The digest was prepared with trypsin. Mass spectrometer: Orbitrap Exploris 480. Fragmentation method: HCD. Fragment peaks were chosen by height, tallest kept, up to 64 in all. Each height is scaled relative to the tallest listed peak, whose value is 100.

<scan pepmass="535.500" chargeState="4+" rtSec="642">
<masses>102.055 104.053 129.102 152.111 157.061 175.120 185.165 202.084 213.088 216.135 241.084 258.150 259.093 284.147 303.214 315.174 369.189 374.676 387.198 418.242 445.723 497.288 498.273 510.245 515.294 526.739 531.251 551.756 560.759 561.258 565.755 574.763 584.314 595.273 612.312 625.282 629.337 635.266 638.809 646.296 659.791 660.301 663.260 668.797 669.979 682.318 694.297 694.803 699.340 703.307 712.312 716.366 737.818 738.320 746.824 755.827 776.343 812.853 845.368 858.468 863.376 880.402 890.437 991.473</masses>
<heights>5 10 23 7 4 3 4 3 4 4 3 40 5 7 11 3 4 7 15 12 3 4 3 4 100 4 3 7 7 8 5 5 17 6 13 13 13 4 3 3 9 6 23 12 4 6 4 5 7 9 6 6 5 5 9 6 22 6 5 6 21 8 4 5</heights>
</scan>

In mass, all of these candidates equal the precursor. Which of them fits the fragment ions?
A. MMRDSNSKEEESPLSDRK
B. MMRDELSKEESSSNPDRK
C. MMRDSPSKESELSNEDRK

It's B: MMRDELSKEESSSNPDRK.

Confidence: 99%
Ions assigned: 303.214 -> y2 | 152.111 -> y2++ | 418.242 -> y3 | 515.294 -> y4 | 258.150 -> y4++ | 629.337 -> y5 | 315.174 -> y5++ | 716.366 -> y6 | 890.437 -> y8 | 445.723 -> y8++ | 510.245 -> y9++ | 574.763 -> y10++ | 638.809 -> y11++ | 682.318 -> y12++ | 669.979 -> y17+++ | 663.260 -> b5 | 776.343 -> b6 | 863.376 -> b7 | 991.473 -> b8 | 560.759 -> b9++ | 625.282 -> b10++ | 668.797 -> b11++ | 712.312 -> b12++ | 755.827 -> b13++ | 812.853 -> b14++ | 129.102 -> y1-H2O | 497.288 -> y4-H2O | 498.273 -> y4-NH3 | 612.312 -> y5-NH3 | 699.340 -> y6-NH3 | 565.755 -> y10-H2O++ | 845.368 -> b7-H2O | 551.756 -> b9-H2O++ | 659.791 -> b11-H2O++ | 703.307 -> b12-H2O++ | 746.824 -> b13-H2O++ | 635.266 -> a5 | 531.251 -> prec-NH3++++ | 202.084 -> int SN | 213.088 -> int PD | 216.135 -> int SK | 241.084 -> int EE-H2O | 259.093 -> int EE | 369.189 -> int PDR | 102.055 -> immonium E | 104.053 -> immonium M | 561.258 -> b9++ isotope